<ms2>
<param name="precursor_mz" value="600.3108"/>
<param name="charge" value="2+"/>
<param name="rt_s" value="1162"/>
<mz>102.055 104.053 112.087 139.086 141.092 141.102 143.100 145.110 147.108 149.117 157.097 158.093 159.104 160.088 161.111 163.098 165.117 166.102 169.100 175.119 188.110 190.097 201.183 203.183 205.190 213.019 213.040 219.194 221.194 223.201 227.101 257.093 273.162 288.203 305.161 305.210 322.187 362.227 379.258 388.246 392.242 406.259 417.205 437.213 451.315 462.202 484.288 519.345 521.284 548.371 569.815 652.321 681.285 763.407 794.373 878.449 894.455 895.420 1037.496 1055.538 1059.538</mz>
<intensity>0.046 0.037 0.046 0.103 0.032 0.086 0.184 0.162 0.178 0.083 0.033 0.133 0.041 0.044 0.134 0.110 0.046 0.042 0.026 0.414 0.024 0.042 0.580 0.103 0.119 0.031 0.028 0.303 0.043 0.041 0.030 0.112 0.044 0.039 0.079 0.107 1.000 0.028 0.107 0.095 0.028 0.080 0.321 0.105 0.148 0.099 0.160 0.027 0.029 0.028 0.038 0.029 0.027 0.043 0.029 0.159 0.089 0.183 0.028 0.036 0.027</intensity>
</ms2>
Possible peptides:
* [+304.2054]-TIEDDFR, probability 0.99
Elemental formula: C45[13C]7H82N13[15N]O18
Share of listed intensity explained: 33%
Bonds covered: 5 of 6
Source protein: Brevican core protein-like (A0A3Q1FS67)
Position in protein: 1211-1217
Neutral mass: 1198.607 Da
Fragment annotation:
- 175.12: y1
- 322.19: y2
- 437.21: y3
- 681.29: y5
- 794.37: y6
- 406.26: b1
- 519.35: b2
- 763.41: b4
- 878.45: b5
- 158.09: y1-NH3
- 305.16: y2-NH3
- 102.06: immonium E
- 112.09: immonium R-NH3

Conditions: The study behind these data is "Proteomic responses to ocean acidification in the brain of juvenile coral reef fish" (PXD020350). This one is from Acanthochromis polyacanthus. The sample: material: whole brain; time: juvenile, 5 weeks old; extract: protein, tryptic peptides, SCX fractionated; mixed channels: control and elevated CO2 (short-term, long-term, inter-generational) for sensitive and tolerant parental phenotypes. Proteolysis: trypsin. Mass spectrometer used: Q Exactive HF.